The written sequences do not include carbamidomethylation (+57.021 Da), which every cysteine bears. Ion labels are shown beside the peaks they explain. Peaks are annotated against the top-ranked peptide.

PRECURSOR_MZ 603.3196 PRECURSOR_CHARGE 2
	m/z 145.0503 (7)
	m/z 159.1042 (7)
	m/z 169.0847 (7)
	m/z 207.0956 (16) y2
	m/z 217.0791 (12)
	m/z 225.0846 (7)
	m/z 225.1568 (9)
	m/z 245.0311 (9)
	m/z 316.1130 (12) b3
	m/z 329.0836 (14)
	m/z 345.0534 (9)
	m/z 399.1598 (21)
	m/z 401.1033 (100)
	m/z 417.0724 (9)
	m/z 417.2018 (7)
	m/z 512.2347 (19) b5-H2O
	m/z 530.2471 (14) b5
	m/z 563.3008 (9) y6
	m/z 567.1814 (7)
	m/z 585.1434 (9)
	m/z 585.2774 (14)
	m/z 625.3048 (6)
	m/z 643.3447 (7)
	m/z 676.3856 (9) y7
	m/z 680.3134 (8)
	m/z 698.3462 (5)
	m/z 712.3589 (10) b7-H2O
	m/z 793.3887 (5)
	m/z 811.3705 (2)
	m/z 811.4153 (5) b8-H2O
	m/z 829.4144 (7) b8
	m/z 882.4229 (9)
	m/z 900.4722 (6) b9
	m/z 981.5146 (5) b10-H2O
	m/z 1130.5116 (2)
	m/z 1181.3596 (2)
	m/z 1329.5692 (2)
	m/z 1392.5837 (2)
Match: DAETIISVAVTS (prob. 0.90)
Mods: none | Elemental formula: C51H88N12O21 | Theoretical neutral mass: 1204.6187 Da | Precursor error: +4.9 ppm | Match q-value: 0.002 | Measured neutral mass: 1204.625 Da | Cleavage: one end was not made by the enzyme

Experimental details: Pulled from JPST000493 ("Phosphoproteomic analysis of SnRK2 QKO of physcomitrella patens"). The protease here was trypsin. Run on TripleTOF 5600.